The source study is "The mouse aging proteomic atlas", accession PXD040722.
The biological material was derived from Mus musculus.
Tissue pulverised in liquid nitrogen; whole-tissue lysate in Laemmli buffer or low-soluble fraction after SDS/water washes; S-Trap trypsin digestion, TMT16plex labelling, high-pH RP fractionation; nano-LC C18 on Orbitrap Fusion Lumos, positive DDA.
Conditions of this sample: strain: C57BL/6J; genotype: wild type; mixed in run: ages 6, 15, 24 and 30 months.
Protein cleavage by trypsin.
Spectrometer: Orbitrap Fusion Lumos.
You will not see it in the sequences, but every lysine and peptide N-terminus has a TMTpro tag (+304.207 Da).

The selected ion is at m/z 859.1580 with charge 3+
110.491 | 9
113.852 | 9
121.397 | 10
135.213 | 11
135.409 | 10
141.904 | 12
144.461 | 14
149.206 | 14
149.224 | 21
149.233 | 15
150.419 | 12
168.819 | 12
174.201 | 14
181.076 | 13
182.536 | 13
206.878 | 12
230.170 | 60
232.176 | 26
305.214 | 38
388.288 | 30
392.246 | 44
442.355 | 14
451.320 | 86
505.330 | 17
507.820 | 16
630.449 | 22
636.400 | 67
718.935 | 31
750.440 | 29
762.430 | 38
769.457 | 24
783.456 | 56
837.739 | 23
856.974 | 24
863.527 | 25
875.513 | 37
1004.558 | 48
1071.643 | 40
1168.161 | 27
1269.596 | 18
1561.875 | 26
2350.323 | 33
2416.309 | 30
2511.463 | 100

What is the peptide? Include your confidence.
- SIEQLEKEM(ox)LNGQK	very high

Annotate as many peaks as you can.
- 451.320: y1
- 636.400: y3
- 750.440: y4
- 863.527: y5
- 392.246: b1
- 505.330: b2
- 762.430: b4
- 875.513: b5
- 1004.558: b6
- 718.935: b7++
- 783.456: b8++
- 856.974: b9++
- 305.214: intact tag

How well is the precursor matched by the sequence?
The deviation from the calculated m/z of 859.1576 is +0.5 ppm.

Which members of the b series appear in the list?
b1, b2, b4, b5, b6, b7, b8 and b9.

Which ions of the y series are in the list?
y1, y3, y4 and y5.